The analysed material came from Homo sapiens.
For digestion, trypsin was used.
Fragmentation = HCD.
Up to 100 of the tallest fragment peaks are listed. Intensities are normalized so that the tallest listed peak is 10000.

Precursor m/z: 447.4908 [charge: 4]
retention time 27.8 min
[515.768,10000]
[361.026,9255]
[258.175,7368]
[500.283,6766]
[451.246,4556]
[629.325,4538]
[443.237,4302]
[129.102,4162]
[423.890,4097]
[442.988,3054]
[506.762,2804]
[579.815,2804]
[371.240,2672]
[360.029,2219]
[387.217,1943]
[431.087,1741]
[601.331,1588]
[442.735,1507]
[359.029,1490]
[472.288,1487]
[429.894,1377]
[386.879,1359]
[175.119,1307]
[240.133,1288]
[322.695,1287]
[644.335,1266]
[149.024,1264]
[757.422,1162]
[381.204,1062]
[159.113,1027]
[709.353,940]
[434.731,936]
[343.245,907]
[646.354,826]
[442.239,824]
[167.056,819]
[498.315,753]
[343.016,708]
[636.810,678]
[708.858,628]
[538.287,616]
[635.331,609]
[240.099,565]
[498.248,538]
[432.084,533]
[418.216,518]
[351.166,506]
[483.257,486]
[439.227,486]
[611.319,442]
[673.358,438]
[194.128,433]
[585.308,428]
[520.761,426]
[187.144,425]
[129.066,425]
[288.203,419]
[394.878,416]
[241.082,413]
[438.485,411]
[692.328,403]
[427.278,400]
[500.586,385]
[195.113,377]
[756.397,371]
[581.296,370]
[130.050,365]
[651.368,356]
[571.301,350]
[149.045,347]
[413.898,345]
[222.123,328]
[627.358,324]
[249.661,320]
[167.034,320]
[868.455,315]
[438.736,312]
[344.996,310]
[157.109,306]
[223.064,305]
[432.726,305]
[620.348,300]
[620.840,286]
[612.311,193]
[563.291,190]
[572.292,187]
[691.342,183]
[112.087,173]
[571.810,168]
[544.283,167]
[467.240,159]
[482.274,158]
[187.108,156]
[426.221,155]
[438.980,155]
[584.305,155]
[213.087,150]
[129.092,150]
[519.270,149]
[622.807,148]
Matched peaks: imm(R-NH3) (112.087), y1-H2O (157.109), y1 (175.119), y4-NH3++ (249.661), y4++ (258.175), y2 (288.203), y5++ (322.695), a3 (343.245), b3 (371.240), y9+++ (386.879), y6++ (387.217), y3-NH3 (427.278), y10+++ (429.894), b7-H2O++ (434.731), y7-H2O++ (442.239), y7-NH3++ (442.735), precursor-H2O++++ (442.988), precursor-NH3++++ (443.237), y7++ (451.246), a4 (472.288), b4-H2O (482.274), b4-NH3 (483.257), y4-NH3 (498.315), b4 (500.283), b12+++ (500.586), y8-H2O++ (506.762), y8++ (515.768), y13+++ (544.283), y9-NH3++ (571.301), y9++ (579.815), a5 (601.331), b5-H2O (611.319), y5-NH3 (627.358), b5 (629.325), y10-H2O++ (635.331), b10++ (636.810), y10++ (644.335), y11++ (708.858), y6-NH3 (756.397), b6 (757.422), b7-H2O (868.455)
Proposed peptide: RTLEEKEQEEARLR
Confidence: 99%
Alternatives: none found
Mods: none; Molecular formula: C73H127N25O27; Mass error: +0.4 ppm; Share of listed intensity explained: 61%; Protein match: Probable ATP-dependent RNA helicase DDX23 (DDX23, Q9BUQ8); Protein positions: 328-341; Neutral mass: 1785.934 Da; Order not shown by the fragments: T2-L3, A11-R12